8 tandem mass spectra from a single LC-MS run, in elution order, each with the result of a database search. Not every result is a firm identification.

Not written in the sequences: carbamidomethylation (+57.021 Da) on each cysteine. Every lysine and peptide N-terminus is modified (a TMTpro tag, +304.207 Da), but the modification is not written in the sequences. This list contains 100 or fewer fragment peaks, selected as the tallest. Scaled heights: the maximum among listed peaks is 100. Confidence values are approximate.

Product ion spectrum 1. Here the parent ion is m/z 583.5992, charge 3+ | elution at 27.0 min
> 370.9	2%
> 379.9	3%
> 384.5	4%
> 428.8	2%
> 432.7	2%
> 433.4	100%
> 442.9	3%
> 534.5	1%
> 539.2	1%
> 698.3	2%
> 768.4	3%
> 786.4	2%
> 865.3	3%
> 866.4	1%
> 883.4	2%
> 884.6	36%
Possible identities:
  ESS(ph)PVPS(ph)PTLDR, 0.30
  ESS(ph)PVPSPT(ph)LDR, 0.15
  ES(ph)SPVPS(ph)PTLDR, 0.10
  something else, 0.45
Ions assigned under the best match: 433.4 [y7^2] | 768.4 [y6] | 786.4 [b5-H3PO4] | 865.3 [y7] | 883.4 [b6-H3PO4] | 884.6 [b5]

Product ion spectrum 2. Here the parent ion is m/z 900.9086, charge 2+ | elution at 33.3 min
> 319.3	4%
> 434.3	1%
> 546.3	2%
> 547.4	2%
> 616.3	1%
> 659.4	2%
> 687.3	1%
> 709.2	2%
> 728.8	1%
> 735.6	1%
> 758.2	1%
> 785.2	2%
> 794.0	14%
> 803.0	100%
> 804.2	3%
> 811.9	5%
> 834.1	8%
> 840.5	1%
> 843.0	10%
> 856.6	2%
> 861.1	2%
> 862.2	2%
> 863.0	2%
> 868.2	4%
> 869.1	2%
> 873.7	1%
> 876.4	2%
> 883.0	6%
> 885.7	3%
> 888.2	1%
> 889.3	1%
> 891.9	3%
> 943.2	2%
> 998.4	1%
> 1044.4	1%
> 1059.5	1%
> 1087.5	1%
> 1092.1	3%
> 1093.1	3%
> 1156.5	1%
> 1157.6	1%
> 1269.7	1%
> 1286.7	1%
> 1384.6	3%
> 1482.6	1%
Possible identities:
  TAS(ph)LTSAAS(ph)IDGSR, 0.55
  T(ph)ASLTSAAS(ph)IDGSR, 0.30
Organism: Mus musculus
Ions assigned under the best match: 319.3 [y3] | 546.3 [b3-H3PO4] | 659.4 [b4-H3PO4] | 785.2 [y7] | 891.9 [prec-H2O^2] | 1269.7 [b10-H3PO4] | 1384.6 [b11-H3PO4]

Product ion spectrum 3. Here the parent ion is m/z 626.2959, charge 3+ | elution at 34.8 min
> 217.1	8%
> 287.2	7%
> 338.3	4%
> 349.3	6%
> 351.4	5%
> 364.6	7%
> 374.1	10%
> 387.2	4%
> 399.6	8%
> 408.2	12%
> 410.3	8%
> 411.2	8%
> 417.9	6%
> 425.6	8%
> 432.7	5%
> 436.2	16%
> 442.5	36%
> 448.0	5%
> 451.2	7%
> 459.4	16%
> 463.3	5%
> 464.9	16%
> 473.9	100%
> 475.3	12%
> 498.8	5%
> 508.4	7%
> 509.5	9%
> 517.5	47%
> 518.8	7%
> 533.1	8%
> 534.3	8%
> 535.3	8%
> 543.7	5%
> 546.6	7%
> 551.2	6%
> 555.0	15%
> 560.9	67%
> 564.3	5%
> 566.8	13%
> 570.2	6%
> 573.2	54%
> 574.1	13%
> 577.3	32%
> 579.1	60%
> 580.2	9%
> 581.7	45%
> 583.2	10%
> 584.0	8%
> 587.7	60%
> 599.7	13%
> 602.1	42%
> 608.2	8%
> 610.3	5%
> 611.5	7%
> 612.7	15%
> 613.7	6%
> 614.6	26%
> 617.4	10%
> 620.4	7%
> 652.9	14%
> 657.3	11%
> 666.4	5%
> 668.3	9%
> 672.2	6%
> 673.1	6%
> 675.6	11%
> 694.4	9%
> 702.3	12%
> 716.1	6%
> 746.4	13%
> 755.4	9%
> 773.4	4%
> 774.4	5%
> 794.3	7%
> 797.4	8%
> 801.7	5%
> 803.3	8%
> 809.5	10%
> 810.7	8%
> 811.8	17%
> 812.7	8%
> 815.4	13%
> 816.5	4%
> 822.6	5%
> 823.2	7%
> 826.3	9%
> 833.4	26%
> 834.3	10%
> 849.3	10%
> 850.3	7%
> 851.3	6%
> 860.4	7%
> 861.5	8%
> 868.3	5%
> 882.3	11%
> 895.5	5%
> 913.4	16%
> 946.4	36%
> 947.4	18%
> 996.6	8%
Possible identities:
  TS(ph)LSASPFEHSSSR, 0.60
  T(ph)SLSASPFEHSSSR, 0.20
  TSLS(ph)ASPFEHSSSR, 0.15
Organism: Mus musculus
Ions assigned under the best match: 349.3 [y3] | 436.2 [y4] | 473.9 [y8^2] | 475.3 [b2-H3PO4] | 517.5 [y9^2] | 573.2 [y5 or b2] | 579.1 [b8-H2O^2] | 652.9 [y12^2 or b9^2] | 668.3 [b3-H2O] | 672.2 [b10-H3PO4^2] | 702.3 [y6] | 716.1 [b11-H3PO4^2] | 746.4 [b5-H3PO4] | 773.4 [b4] | 826.3 [b5-H2O] | 833.4 [b6-H3PO4] | 834.3 [b6-H3PO4 13C] | 849.3 [y7] | 913.4 [b6-H2O] | 946.4 [y8] | 947.4 [y8 13C]

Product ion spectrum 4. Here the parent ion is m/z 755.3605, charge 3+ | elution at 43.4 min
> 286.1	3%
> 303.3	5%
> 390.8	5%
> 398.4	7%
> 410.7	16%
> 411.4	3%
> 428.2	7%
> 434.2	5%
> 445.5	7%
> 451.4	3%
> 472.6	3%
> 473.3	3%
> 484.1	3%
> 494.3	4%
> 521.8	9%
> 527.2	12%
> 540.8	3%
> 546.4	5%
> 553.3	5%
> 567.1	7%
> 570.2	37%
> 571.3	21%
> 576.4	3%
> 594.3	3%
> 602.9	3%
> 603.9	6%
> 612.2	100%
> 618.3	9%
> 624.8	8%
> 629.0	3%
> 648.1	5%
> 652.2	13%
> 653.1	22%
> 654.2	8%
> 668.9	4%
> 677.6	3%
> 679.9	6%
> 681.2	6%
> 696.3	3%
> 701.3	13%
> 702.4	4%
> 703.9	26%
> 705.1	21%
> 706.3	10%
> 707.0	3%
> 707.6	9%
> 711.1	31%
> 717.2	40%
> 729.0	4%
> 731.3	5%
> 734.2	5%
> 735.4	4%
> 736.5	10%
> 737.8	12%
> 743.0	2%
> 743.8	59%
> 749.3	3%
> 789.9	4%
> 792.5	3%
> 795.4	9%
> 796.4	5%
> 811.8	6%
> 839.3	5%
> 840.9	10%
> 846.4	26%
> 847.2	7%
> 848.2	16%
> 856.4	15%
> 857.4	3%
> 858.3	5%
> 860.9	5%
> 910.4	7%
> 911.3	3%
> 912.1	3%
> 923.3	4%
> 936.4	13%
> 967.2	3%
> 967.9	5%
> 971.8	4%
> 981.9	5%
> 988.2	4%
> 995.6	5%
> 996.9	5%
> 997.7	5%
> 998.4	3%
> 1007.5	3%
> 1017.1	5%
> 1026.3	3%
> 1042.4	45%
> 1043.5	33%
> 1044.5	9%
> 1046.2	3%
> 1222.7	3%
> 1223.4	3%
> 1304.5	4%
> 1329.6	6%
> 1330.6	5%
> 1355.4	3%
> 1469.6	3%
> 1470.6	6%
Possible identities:
  AST(ph)PDWPSQDPQPGLQR, 0.55
  AS(ph)TPDWPSQDPQPGLQR, 0.45
Organism: Mus musculus
Ions assigned under the best match: 473.3 [y4] | 546.4 [b3-H3PO4] | 570.2 [y5] | 612.2 [y11^2] | 795.4 [y7] | 796.4 [y7 13C] | 848.2 [b12^2] | 856.4 [b5] | 857.4 [b5 13C] | 910.4 [y8] | 911.3 [y8 13C] | 936.4 [y16-NH3^2 or y16-H2O^2] | 1042.4 [b6] | 1043.5 [b6 13C] | 1222.7 [y11] | 1469.6 [b10]

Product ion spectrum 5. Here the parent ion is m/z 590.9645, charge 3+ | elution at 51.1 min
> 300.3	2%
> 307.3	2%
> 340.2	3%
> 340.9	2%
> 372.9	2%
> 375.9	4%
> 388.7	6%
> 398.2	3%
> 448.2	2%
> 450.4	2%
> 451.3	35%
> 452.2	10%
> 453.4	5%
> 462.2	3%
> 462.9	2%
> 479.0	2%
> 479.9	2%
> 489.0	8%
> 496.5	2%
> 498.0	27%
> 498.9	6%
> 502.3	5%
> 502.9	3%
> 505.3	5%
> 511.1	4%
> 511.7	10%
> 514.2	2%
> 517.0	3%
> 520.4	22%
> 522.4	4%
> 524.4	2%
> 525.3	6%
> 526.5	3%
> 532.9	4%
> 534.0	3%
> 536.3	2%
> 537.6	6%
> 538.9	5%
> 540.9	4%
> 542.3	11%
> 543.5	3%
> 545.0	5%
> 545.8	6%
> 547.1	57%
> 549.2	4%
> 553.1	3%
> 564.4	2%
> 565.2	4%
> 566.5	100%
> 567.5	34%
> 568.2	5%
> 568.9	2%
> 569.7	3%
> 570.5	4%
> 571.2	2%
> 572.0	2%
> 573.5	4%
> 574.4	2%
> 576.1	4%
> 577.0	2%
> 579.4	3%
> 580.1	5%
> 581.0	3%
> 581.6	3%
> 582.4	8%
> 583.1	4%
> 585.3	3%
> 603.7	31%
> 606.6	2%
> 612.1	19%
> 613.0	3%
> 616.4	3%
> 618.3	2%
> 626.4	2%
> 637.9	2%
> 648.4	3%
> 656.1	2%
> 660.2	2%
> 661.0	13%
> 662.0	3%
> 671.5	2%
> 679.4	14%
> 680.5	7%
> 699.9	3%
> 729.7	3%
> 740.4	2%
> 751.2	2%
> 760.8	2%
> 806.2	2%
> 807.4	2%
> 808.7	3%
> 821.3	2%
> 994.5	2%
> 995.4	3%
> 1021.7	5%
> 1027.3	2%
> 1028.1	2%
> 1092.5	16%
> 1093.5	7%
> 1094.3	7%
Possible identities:
  TSGEATVAAAICCR, 0.85
  something else, 0.15
Formula: C65[13C]7H124N20[15N]2O25S2
Monoisotopic mass: 1769.8725 Da
Mass error: -0.5 ppm
Explained intensity: 16%
Cleavages seen: 1 of 13
Organism: Mus musculus
Ions assigned: 511.7 [y9^2 or b8^2] | 547.1 [y10^2 or b9^2] | 582.4 [b10^2] | 679.4 [y5 or b4] | 1092.5 [y10 or b9]

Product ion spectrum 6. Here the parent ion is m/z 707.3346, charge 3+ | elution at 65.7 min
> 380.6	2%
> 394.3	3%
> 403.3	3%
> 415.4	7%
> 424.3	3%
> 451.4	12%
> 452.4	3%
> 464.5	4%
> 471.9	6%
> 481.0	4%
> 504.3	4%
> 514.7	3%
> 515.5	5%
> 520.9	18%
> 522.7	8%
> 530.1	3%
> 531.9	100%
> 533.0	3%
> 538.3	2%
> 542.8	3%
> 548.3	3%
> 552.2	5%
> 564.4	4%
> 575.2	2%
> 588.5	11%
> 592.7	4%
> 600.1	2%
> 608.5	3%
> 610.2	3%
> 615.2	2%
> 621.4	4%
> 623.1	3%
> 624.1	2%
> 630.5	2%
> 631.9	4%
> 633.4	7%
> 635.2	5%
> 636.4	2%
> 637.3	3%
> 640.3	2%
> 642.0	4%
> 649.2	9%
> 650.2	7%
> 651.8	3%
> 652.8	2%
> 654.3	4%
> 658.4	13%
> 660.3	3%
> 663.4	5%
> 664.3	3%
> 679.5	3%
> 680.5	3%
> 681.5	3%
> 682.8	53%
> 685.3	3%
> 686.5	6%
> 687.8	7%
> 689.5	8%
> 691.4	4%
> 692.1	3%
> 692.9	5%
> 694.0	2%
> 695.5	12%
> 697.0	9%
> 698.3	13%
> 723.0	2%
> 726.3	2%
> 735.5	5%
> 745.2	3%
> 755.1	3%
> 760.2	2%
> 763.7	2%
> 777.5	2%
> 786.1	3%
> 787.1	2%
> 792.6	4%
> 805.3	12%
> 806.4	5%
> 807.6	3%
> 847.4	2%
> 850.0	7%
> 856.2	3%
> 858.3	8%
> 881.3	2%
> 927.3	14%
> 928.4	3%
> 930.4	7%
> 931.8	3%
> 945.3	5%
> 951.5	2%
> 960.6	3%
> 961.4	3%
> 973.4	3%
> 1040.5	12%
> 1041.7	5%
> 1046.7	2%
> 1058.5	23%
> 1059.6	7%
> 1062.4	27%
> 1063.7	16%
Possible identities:
  LGS(ph)SESLPCTAEELSR, 0.55
  LGSS(ph)ESLPCTAEELSR, 0.35
Organism: Mus musculus
Ions assigned under the best match: 504.3 [y4] | 522.7 [y9-H2O^2] | 531.9 [y9^2] | 588.5 [y10^2] | 649.2 [b9-H2O^2] | 658.4 [b9^2] | 695.5 [b11-H3PO4^2] | 805.3 [y7] | 806.4 [y7 13C] | 847.4 [b6-H3PO4] | 858.3 [b5] | 927.3 [b6-H2O] | 928.4 [b6-H2O 13C] | 945.3 [b6] | 1040.5 [b7-H2O] | 1041.7 [b7-H2O 13C] | 1058.5 [b7] | 1059.6 [b7 13C] | 1062.4 [y9]

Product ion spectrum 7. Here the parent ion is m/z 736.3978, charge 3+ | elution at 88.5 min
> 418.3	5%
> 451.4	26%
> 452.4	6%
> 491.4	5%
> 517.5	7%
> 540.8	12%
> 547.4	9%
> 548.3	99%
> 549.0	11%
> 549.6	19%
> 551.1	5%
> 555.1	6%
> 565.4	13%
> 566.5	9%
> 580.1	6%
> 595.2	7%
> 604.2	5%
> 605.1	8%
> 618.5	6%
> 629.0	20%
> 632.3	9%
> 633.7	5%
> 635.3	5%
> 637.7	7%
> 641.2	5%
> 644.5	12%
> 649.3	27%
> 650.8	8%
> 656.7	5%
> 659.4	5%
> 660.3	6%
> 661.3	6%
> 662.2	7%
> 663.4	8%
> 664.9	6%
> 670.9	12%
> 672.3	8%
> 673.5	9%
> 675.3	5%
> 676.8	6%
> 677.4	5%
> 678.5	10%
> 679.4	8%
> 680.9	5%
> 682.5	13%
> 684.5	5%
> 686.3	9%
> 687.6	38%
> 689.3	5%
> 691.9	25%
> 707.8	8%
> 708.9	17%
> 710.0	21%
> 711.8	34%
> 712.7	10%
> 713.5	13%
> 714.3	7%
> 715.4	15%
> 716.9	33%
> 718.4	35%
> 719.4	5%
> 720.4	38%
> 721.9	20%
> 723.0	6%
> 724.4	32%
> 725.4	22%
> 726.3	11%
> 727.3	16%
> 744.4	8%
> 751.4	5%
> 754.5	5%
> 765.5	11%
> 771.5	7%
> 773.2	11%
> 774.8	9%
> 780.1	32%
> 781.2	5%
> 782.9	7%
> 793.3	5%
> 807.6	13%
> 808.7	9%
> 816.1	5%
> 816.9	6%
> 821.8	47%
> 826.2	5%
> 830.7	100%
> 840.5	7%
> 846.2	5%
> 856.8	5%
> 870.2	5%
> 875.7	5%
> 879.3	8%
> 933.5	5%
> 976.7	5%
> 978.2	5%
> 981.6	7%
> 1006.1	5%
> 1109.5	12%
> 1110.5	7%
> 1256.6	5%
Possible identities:
  IVSS(ph)PLQFCAATPK, 0.80
  IVS(ph)SPLQFCAATPK, 0.15
Organism: Mus musculus
Ions assigned under the best match: 418.3 [b1] | 451.4 [y1] | 452.4 [y1 13C] | 517.5 [b2] | 548.3 [y2] | 549.6 [y7^2] | 629.0 [b8^2] | 632.3 [y3-NH3] | 649.3 [y3] | 673.5 [b4-H3PO4] | 708.9 [b9^2] | 710.0 [y10-H2O^2] | 720.4 [y4] | 744.4 [b10^2] | 780.1 [b11^2] | 830.7 [b12^2] | 981.6 [b6] | 1109.5 [b7] | 1110.5 [b7 13C] | 1256.6 [b8]

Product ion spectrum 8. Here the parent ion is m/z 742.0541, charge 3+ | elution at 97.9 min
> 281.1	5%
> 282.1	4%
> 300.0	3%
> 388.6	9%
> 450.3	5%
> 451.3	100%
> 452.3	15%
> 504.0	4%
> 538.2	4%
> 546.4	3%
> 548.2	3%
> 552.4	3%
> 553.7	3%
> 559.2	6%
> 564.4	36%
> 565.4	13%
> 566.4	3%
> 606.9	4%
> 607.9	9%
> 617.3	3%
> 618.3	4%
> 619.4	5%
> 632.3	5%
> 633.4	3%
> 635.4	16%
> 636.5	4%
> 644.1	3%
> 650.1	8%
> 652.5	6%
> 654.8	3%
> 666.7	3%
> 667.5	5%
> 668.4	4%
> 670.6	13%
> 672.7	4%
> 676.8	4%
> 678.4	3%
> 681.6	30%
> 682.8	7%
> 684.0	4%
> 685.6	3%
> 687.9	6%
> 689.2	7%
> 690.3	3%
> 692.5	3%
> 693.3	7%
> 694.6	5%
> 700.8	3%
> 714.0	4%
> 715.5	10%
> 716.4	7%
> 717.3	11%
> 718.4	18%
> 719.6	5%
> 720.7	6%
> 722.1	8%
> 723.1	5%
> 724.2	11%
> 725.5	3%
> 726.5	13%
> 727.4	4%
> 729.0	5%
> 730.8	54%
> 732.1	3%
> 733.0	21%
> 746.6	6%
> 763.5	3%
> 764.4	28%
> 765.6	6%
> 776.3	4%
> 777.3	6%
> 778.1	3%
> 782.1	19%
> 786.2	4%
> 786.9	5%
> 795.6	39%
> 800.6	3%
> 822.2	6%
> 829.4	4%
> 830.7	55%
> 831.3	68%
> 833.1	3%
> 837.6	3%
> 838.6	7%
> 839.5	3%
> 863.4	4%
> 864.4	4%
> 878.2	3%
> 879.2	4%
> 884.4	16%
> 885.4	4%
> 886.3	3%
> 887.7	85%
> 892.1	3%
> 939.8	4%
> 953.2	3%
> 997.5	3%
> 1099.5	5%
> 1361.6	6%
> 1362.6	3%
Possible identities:
  GS(ph)QGGLSQDFVEALK, 0.99
Formula: C82[13C]14H157N20[15N]4O33P
Monoisotopic mass: 2223.1434 Da
Mass error: -1.3 ppm
Explained intensity: 59%
Cleavages seen: 8 of 14
Organism: Mus musculus
Ions assigned: 451.3 [y1] | 452.3 [y1 13C] | 546.4 [y2-H2O] | 564.4 [y2] | 565.4 [y2 13C] | 607.9 [b9^2] | 617.3 [y3-H2O] | 632.3 [b10-H3PO4^2] | 635.4 [y3] | 636.5 [y3 13C] | 670.6 [y9^2] | 681.6 [b10^2] | 718.4 [y10-H2O^2] | 722.1 [b11-H2O^2] | 730.8 [b11^2] | 764.4 [y4] | 782.1 [b13-H3PO4^2] | 795.6 [b12^2] | 831.3 [b13^2] | 884.4 [b6] | 885.4 [b6 13C] | 887.7 [b14^2] | 1099.5 [b8] | 1361.6 [b10] | 1362.6 [b10 13C]

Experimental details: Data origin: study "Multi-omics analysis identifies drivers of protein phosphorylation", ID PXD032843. The sample material stems from Mus musculus. The sample: strain: Collaborative Cross strains (mixed in multiplex); material: kidney; treatment: fasted 6 hours; extract: Fe-NTA phosphopeptide enrichment; multiplexed samples: male and female mice of 58 Collaborative Cross strains plus pooled reference. The protease used was trypsin. Fragmentation method: CID. Fragment masses are of low resolution, good to about 0.5 m/z.